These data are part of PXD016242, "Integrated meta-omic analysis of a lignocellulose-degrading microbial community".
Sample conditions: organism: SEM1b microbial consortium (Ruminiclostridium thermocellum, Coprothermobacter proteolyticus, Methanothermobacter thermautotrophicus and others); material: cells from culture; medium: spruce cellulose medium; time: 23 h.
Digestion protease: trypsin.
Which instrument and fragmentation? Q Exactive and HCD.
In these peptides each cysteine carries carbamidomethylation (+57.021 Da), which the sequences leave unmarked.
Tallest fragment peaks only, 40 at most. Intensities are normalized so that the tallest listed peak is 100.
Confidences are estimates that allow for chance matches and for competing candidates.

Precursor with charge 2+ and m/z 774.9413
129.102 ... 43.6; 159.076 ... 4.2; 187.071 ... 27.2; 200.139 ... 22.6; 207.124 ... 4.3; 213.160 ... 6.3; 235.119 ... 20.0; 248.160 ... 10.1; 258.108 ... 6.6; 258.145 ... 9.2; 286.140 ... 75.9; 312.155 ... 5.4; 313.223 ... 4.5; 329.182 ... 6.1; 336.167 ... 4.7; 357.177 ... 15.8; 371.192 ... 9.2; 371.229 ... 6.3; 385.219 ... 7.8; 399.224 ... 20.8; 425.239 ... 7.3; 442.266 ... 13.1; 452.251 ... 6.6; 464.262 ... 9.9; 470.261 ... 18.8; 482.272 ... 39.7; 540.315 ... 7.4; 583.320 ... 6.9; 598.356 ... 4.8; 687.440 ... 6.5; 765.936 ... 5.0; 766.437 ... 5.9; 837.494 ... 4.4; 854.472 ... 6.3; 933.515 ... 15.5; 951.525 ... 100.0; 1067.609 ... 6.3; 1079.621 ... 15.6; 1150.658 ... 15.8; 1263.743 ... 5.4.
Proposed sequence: GQ[Deamidated]VLAKPGTITPHTK
Match confidence: very high, 98%
Modified residues: deamidation on Q2
Elemental formula: C69H117N19O21
Explained intensity: 90%
Bonds covered: 10 of 14
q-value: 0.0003
Organism: Tepidimicrobium xylanilyticum
Observed mass: 1547.868 Da
Explained peaks:
129.102	y1-H2O
159.076	a2
187.071	b2
200.139	int AK
207.124	int PH-CO
213.160	int VL
235.119	int PH
248.160	y2
258.145	a3
286.140	b3
313.223	int LAK
336.167	int TPH
371.229	a4
385.219	y3
399.224	b4
442.266	a5
452.251	b5-H2O
464.262	y4-H2O
470.261	b5
482.272	y4
540.315	y10++
583.320	y5
598.356	b6
765.936	p-H2O++
766.437	p-H2O++ M+1
854.472	y8
933.515	y9-H2O
951.525	y9
1067.609	b11
1079.621	y10
1150.658	y11
1263.743	y12